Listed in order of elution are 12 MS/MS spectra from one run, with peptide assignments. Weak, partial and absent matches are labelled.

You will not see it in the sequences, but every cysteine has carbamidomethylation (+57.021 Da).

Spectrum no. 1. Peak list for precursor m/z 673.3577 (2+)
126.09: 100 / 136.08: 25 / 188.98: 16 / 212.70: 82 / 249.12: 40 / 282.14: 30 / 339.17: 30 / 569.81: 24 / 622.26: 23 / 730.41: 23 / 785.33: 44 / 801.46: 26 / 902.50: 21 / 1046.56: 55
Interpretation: EK(ac)GSTASQVLQR
Confidence: probable, 85%
Elemental formula: C55H96N18O21; Theoretical neutral mass: 1344.6997 Da; Matched intensity: 53%; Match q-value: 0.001; Organism: Mus musculus; Measured neutral mass: 1344.701 Da; Order not shown by the fragments: E1-K2, G3-S4, S7-R12
Labelled peaks: 730.41 -> y6 | 801.46 -> y7 | 902.50 -> y8 | 1046.56 -> y10 | 282.14 -> b2-18 | 339.17 -> b3-18 | 126.09 -> imm K(ac)-17

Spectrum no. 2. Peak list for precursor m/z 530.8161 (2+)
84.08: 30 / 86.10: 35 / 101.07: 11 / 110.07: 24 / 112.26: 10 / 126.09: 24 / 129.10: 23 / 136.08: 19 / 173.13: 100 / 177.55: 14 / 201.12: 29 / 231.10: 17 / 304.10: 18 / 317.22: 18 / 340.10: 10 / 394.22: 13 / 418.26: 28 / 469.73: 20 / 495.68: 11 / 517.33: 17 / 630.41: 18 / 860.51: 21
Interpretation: TVTELVTK(ac)K
Confidence: probable, 95%
Elemental formula: C47H85N11O16; Theoretical neutral mass: 1059.6176 Da; Matched intensity: 71%; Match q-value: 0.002; Organism: Mus musculus; Measured neutral mass: 1059.618 Da; Order not shown by the fragments: T1-V2, T3-E4, K8-K9
Labelled peaks: 317.22 -> y2 | 418.26 -> y3 | 517.33 -> y4 | 630.41 -> y5 | 860.51 -> y7 | 201.12 -> b2 | 129.10 -> y1-18 | 173.13 -> a2 | 231.10 -> int TE | 84.08 -> imm K-17 | 86.10 -> imm L/I | 126.09 -> imm K(ac)-17

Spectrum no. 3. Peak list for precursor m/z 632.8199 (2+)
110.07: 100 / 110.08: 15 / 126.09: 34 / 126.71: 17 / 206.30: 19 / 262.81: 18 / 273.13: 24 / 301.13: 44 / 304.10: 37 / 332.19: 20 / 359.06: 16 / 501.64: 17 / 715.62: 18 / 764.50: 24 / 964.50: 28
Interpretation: NWELYSSPLR
Confidence: uncertain, 60%
Measured neutral mass: 1263.625 Da
Labelled peaks: 964.50 -> y8 | 301.13 -> b2 | 273.13 -> a2

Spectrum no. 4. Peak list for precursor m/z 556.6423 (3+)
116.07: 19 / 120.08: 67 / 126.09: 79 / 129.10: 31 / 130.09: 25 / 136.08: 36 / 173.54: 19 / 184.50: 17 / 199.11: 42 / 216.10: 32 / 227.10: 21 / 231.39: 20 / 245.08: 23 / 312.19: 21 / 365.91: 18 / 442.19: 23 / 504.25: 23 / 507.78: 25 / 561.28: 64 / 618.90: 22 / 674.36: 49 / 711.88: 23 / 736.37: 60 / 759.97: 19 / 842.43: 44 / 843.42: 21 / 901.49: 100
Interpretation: VPETNILGK(ac)IGHGYK
Confidence: probable, 90%
Elemental formula: C76H122N20O22; Theoretical neutral mass: 1666.9043 Da; Matched intensity: 48%; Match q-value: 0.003; Organism: Mus musculus; Measured neutral mass: 1666.905 Da; Order not shown by the fragments: V1-I6, G8-K9, H12-K15
Labelled peaks: 504.25 -> y4 | 561.28 -> y5 | 674.36 -> y6 | 901.49 -> y8 | 507.78 -> y9^2 | 129.10 -> y1-18 | 130.09 -> y1-17 | 442.19 -> int PETN | 126.09 -> imm K(ac)-17 | 136.08 -> imm Y

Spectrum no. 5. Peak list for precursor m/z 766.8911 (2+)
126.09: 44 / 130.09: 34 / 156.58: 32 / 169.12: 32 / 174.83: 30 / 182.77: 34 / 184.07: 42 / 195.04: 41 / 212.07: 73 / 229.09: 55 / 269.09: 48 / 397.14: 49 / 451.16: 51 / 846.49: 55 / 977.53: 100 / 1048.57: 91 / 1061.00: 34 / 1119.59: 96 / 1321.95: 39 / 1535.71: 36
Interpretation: NNGGAAAMEK(ac)LSSIK
Confidence: probable, 85%
Also possible: NNGGAAAMEKLSSIK(ac) (outside chance, 5%)
Elemental formula: C63H109N19O23S; Theoretical neutral mass: 1531.7664 Da; Matched intensity: 54%; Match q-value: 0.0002; Organism: Mus musculus; Measured neutral mass: 1531.768 Da; Order not shown by the fragments: G3-A6, E9-K15
Labelled peaks for the first candidate: 846.49 -> y7 | 977.53 -> y8 | 1048.57 -> y9 | 229.09 -> b2 | 130.09 -> y1-17 | 212.07 -> b2-17 | 269.09 -> b3-17 | 397.14 -> b5-17 | 126.09 -> imm K(ac)-17

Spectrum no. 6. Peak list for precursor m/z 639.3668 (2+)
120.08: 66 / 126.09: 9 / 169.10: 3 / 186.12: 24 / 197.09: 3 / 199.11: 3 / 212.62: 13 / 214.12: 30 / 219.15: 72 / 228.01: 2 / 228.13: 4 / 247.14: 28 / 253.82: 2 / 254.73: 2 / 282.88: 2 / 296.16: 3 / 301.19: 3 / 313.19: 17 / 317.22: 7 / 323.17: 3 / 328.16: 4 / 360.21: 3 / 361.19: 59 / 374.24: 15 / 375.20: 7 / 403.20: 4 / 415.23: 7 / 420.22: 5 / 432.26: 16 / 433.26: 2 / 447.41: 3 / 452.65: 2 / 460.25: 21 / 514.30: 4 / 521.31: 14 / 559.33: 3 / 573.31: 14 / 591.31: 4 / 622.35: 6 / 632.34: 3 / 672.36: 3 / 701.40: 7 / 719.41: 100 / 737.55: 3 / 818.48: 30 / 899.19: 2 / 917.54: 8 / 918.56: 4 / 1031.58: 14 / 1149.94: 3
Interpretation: FVNVVPTFGK(ac)K
Confidence: probable, 90%
Also possible: FVNVVPTFGKK(ac) (outside chance, 5%)
Elemental formula: C62H96N14O15; Theoretical neutral mass: 1276.7180 Da; Matched intensity: 87%; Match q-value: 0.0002; Organism: Mus musculus; Measured neutral mass: 1276.719 Da; Order not shown by the fragments: F1-V2, K10-K11
Labelled peaks for the first candidate: 317.22 -> y2 | 374.24 -> y3 | 521.31 -> y4 | 622.35 -> y5 | 719.41 -> y6 | 360.21 -> y6^2 | 818.48 -> y7 | 917.54 -> y8 | 1031.58 -> y9 | 247.14 -> b2 | 361.19 -> b3 | 460.25 -> b4 | 559.33 -> b5 | 701.40 -> y6-18 | 219.15 -> a2 | 432.26 -> a4 | 186.12 -> int VN-28 | 199.11 -> int PT | 214.12 -> int VN | 228.13 -> int GK(ac) | 313.19 -> int VNV | 375.20 -> int FGK(ac) | 403.20 -> int PTFG | 573.31 -> int PTFGK(ac) | 120.08 -> imm F | 126.09 -> imm K(ac)-17

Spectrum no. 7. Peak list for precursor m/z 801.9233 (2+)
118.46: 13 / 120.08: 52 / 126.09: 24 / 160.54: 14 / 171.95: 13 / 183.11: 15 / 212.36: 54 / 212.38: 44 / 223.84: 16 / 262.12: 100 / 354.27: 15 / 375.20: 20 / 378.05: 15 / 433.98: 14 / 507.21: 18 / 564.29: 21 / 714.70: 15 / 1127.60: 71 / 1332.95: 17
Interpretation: FNITPEIK(ac)NDIEK
Confidence: favoured, 75%
Also possible: FNITPEIKNDIEK(ac) (outside chance, 15%)
Organism: Mus musculus; Measured neutral mass: 1601.832 Da
Labelled peaks for the first candidate: 1127.60 -> y9 | 564.29 -> y9^2 | 262.12 -> b2 | 375.20 -> b3 | 120.08 -> imm F | 126.09 -> imm K(ac)-17

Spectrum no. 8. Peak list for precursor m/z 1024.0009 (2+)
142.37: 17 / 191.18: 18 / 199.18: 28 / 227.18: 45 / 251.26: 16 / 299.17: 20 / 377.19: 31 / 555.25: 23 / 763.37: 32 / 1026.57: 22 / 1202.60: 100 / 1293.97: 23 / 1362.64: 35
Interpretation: ILLNACCPGWVK(ac)TDMAR
Confidence: probable, 90%
Elemental formula: C88H143N25O25S3; Theoretical neutral mass: 2045.9849 Da; Matched intensity: 71%; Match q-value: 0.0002; Organism: Mus musculus; Measured neutral mass: 2045.987 Da; Order not shown by the fragments: L3-C6, P8-V11, K12-D14, M15-R17
Labelled peaks: 377.19 -> y3 | 763.37 -> y6 | 1202.60 -> y10 | 1362.64 -> y11 | 227.18 -> b2 | 199.18 -> a2 | 299.17 -> int LNA

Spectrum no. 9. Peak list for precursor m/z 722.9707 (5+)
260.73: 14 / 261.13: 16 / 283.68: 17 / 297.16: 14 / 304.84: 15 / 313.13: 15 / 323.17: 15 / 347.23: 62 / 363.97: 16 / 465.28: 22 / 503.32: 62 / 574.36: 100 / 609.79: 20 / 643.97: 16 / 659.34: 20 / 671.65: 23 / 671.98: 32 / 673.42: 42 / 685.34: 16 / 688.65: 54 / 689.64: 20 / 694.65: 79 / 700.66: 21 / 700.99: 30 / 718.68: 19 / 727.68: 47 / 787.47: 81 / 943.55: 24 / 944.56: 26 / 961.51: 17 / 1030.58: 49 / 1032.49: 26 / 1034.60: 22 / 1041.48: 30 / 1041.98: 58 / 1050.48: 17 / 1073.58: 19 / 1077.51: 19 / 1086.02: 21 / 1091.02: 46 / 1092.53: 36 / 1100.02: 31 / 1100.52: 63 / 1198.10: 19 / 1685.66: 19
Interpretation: LGVHALSCHGWVLGEHGDSSVPVWSGVNVAGVSLK
Confidence: probable, 90%
Elemental formula: C161H248N46O47S; Theoretical neutral mass: 3609.8151 Da; Matched intensity: 60%; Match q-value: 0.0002; Organism: Mus musculus; Measured neutral mass: 3609.817 Da; Order not shown by the fragments: L1-W11, L13-S19, P22-V23, G26-V27, G31-V32, S33-K35
Labelled peaks: 347.23 -> y3 | 503.32 -> y5 | 574.36 -> y6 | 673.42 -> y7 | 787.47 -> y8 | 943.55 -> y10 | 1030.58 -> y11 | 609.79 -> b11^2 | 659.34 -> b12^2 | 671.65 -> b19^3 | 1050.48 -> b20^2 | 700.66 -> b20^3 | 1100.02 -> b21^2 | 1198.10 -> b23^2 | 1041.48 -> b20-18^2 | 1091.02 -> b21-18^2 | 671.98 -> b19^3 13C | 700.99 -> b20^3 13C | 944.56 -> y10 13C | 1041.98 -> b20-18^2 13C | 1100.52 -> b21^2 13C

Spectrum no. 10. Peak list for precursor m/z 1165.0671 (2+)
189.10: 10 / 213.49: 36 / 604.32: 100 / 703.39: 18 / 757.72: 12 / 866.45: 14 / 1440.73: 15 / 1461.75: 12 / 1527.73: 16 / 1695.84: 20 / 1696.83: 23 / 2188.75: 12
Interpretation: YLQDNPASGEK(ac)FAYVPFGAGR
Confidence: probable, 90%
Elemental formula: C107H153N27O32; Theoretical neutral mass: 2328.1175 Da; Matched intensity: 72%; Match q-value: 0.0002; Organism: Mus musculus; Measured neutral mass: 2328.120 Da; Order not shown by the fragments: Y1-N5, P6-A7, G9-A13, P16-R21
Labelled peaks: 604.32 -> y6 | 703.39 -> y7 | 866.45 -> y8 | 1440.73 -> y13 | 1527.73 -> y14 | 1695.84 -> y16 | 1696.83 -> y16 13C

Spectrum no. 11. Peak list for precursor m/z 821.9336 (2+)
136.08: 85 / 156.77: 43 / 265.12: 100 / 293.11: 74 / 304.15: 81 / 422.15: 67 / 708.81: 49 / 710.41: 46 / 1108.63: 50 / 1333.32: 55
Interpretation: YEEIVK(ac)EVSTYIK
Confidence: probable, 85%
Elemental formula: C76H119N15O25; Theoretical neutral mass: 1641.8502 Da; Matched intensity: 65%; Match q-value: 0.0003; Organism: Mus musculus; Measured neutral mass: 1641.853 Da; Order not shown by the fragments: Y1-E2, V5-E7, V8-K13
Labelled peaks: 710.41 -> y6 | 1108.63 -> y9 | 293.11 -> b2 | 422.15 -> b3 | 265.12 -> a2 | 136.08 -> imm Y

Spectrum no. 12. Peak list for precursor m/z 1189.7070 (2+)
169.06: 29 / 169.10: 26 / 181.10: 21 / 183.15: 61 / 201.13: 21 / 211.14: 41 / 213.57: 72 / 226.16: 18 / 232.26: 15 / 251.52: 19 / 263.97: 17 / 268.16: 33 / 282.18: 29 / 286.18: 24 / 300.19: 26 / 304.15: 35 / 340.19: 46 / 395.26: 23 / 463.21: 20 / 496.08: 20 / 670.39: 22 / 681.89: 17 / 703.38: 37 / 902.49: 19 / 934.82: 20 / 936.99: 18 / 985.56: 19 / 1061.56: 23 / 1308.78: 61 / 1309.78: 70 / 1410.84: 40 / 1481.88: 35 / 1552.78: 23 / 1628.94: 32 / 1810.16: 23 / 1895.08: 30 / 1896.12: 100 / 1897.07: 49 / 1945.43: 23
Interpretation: VVTIAPGLFATPLLTTLPEK(ac)VR
Confidence: uncertain, 60%
Measured neutral mass: 2377.399 Da
Labelled peaks: 670.39 -> y5 | 985.56 -> y8 | 1308.78 -> y11 | 1895.08 -> y17 | 300.19 -> b3 | 282.18 -> b3-18 | 395.26 -> b4-18 | 1309.78 -> y11 13C

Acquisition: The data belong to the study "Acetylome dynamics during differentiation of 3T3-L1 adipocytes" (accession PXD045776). Organism(s): Mus musculus. Sample details: strain: 3T3-L1; material: differentiating adipocyte cells; extract: acetyl-lysine peptide immunoaffinity enrichment. Enzymatic digestion was performed using trypsin. The measurements were made on Q Exactive HF.